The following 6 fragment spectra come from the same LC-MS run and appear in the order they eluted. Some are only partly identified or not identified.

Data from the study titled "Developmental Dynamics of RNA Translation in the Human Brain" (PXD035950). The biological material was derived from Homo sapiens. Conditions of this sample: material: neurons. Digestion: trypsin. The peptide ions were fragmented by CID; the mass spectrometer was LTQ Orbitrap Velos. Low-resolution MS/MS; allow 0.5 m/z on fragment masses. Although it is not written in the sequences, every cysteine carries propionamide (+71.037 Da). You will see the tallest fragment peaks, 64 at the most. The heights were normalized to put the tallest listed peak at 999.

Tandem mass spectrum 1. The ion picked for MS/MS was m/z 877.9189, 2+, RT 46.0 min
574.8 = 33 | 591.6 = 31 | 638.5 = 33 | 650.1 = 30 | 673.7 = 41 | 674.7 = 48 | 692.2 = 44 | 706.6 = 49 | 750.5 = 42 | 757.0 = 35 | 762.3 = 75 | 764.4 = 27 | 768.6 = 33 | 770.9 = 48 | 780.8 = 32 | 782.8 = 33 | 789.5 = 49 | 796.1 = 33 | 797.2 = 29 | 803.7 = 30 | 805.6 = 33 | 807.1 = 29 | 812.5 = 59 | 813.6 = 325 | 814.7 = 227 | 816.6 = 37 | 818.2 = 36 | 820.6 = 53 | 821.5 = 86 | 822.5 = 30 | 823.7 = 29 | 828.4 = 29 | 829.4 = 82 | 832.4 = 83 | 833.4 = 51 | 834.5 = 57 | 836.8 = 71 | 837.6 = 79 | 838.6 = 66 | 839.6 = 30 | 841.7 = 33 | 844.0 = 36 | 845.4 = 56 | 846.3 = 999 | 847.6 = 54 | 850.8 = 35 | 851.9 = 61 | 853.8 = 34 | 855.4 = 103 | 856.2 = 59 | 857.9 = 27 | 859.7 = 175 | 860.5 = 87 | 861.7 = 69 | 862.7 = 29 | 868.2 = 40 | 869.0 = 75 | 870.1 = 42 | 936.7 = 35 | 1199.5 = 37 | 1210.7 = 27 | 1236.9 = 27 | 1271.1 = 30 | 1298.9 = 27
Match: LTELSM[Oxidation]QDEELM[Oxidation]KR (probable, 90%)
Mods: oxidation on M6 and oxidation on M12 | Taxon: Homo sapiens | Measured neutral mass: 1753.823 Da | Stretches of unproven order: L1-D8, E9-R14
Fragment annotation: y(6) 821.5 | y(6) isotope 822.5

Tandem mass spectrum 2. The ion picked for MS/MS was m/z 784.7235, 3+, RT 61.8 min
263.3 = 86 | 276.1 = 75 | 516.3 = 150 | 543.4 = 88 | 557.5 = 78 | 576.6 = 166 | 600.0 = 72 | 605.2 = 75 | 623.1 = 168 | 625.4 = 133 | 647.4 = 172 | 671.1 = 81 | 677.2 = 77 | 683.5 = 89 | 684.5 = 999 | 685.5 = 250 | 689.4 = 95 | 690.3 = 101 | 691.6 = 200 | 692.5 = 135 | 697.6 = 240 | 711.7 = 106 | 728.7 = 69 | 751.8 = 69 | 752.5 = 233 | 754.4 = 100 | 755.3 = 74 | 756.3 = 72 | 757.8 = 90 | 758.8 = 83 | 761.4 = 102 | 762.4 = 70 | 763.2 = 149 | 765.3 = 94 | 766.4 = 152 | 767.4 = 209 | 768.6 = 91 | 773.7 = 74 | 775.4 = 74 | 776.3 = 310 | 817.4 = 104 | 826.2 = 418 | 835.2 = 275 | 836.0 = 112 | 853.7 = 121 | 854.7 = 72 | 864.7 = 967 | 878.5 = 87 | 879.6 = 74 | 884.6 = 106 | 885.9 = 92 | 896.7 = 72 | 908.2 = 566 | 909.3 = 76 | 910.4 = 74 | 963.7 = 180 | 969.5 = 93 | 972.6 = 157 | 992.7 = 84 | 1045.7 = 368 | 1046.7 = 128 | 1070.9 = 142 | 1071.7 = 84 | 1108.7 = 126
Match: VIYDKDQFVCGETVPAPSANK (probable, 90%)
Mods: only the fixed ones | Taxon: Homo sapiens | Measured neutral mass: 2351.149 Da | Stretches of unproven order: I2-V9, C10-E12, T13-V14, P15-A16, P17-K21
Fragment annotation: y(5) 516.3 | y(12)++ 623.1 | y(7) 684.5 | y(7) isotope 685.5 | y(20)+++ 751.8 | y(8)-NH3 766.4 | b(14)-H2O++ 826.2 | b(14)++ 835.2 | y(9) 884.6 | y(19)++ or y(11) 1070.9 | b(9) 1108.7

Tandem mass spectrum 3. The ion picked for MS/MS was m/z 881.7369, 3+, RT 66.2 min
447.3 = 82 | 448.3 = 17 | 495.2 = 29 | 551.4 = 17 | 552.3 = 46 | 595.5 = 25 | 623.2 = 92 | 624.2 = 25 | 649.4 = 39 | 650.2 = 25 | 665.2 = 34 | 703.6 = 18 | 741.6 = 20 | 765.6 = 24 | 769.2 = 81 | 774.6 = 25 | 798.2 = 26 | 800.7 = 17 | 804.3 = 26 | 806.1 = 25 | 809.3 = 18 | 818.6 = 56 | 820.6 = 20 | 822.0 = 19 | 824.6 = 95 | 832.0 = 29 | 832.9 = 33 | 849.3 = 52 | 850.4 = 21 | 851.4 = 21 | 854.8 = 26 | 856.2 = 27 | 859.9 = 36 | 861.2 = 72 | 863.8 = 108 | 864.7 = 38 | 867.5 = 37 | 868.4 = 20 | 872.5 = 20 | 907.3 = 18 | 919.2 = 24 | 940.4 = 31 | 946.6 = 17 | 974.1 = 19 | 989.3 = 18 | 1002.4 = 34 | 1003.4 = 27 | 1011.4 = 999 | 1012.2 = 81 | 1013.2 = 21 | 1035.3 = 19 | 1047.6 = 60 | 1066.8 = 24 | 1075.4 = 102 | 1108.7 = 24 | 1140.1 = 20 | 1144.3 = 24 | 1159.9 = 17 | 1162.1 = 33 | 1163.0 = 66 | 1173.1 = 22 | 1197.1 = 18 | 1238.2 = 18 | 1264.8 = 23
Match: [Acetyl]-M[Oxidation]MCGAPSATQPATAETQHIADQVR (possible, 50%); else [Acetyl]-MM[Oxidation]CGAPSATQPATAETQHIADQVR (possible, 40%)
Taxon: Homo sapiens | Measured neutral mass: 2642.189 Da
Fragment annotation (first sequence): b(3) 495.2 | b(4) 552.3 | b(5) 623.2 | b(5) isotope 624.2 | y(14)++ 769.2 | y(15)++ 832.9 | y(17)++ 919.2 | y(19)++ 1011.4 | y(21)++ 1075.4 | y(22)++ 1162.1

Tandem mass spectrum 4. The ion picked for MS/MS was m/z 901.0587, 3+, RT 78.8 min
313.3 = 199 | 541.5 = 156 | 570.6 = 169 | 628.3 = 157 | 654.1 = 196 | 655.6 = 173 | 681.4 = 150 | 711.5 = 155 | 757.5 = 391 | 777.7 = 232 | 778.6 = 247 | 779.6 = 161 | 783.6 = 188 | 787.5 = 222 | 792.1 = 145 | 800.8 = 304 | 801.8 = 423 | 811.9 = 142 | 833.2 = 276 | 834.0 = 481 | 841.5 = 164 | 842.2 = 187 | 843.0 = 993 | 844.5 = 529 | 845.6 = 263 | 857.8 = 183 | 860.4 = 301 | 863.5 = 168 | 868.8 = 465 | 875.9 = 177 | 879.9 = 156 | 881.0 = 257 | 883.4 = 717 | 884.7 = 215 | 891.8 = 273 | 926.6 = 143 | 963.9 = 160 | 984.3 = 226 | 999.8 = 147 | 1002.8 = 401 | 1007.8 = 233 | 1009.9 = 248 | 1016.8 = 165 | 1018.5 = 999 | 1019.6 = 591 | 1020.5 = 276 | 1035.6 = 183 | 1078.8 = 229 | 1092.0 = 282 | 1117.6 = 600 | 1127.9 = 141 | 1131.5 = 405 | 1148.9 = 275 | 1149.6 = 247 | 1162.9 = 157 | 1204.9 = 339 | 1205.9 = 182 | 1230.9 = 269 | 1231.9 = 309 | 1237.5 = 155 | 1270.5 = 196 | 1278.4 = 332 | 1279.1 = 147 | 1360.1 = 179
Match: KIGSM[Oxidation]DELEEGESYVCSSDNFFK (confident, 99%)
Mods: oxidation on M5 | Taxon: Homo sapiens | Measured neutral mass: 2700.154 Da | Stretches of unproven order: K1-I2, G3-E10, G11-S13, D19-N20
Fragment annotation: b(13)++ 711.5 | y(6) 757.5 | y(13)++ 777.7 | y(14)++ or b(15)++ 842.2 | y(7) 844.5 | y(7) isotope 845.6 | b(18)++ 1016.8 | y(8) 1018.5 | y(9) 1117.6 | b(20)++ 1131.5 | b(21)++ 1204.9 | y(21)++ 1230.9 | b(22)++ 1278.4

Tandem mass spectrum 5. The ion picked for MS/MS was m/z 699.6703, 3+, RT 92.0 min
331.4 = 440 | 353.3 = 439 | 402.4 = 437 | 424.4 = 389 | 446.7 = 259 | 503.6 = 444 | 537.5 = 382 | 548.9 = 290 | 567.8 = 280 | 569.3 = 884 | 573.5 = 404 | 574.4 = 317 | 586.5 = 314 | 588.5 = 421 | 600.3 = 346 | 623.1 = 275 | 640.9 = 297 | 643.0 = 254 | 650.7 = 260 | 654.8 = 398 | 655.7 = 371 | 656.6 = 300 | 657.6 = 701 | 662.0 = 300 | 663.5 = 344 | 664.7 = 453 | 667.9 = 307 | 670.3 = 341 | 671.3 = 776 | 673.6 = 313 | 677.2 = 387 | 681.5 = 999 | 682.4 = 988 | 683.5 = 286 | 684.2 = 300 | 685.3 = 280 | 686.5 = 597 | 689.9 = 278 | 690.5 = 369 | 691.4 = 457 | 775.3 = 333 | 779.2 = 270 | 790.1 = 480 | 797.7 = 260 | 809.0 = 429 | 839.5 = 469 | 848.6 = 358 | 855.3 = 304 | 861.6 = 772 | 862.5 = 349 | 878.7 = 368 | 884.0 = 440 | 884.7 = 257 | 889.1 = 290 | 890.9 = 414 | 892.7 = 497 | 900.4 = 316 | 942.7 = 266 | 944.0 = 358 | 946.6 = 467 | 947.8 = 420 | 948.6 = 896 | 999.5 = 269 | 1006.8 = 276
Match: DSWNAGIM[Oxidation]TVM[Oxidation]SALSVAPSK (probable, 90%)
Mods: oxidation on M8 and oxidation on M11 | Taxon: Homo sapiens | Measured neutral mass: 2095.989 Da | Stretches of unproven order: D1-W3, N4-V10, M11-S12, A13-L14, S15-V16, P18-K20
Fragment annotation: y(3) 331.4 | y(4) 402.4 | y(6) 588.5 | b(12)++ 663.5 | b(13)-H2O++ 689.9 | b(16)++ 848.6 | y(17)++ 855.3 | b(17)++ 884.0 | y(10) 1006.8

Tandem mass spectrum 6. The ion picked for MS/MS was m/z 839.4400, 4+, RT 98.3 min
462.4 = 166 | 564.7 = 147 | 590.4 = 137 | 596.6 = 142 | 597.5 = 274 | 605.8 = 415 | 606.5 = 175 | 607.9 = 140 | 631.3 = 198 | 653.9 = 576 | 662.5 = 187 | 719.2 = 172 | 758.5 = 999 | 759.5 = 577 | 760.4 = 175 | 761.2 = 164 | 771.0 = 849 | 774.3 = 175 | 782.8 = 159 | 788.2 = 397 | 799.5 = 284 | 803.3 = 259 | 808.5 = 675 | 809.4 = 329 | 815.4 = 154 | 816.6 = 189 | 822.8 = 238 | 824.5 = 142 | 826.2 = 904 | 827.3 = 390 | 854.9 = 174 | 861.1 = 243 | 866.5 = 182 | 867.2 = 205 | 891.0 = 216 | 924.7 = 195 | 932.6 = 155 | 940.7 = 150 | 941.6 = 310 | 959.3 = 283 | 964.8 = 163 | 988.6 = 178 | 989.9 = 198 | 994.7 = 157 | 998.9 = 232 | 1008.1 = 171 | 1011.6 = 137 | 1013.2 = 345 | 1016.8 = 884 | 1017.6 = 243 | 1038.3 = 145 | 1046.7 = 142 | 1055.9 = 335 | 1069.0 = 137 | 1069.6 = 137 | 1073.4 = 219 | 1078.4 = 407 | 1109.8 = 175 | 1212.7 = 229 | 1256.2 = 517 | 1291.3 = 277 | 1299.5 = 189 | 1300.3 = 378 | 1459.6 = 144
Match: LPDSNIDYPMATGDGAKTLAIHVKALTADSIR (probable, 90%)
Mods: none | Taxon: Homo sapiens | Measured neutral mass: 3353.731 Da | Stretches of unproven order: L1-A11, T12-A20, H22-R32
Fragment annotation: y(11)++ 605.8 | y(12)++ or y(6) 662.5 | b(18)++ or y(18)-NH3++ 924.7 | b(20)++ 1016.8 | y(21)++ 1069.6 | b(21)++ or y(10) 1073.4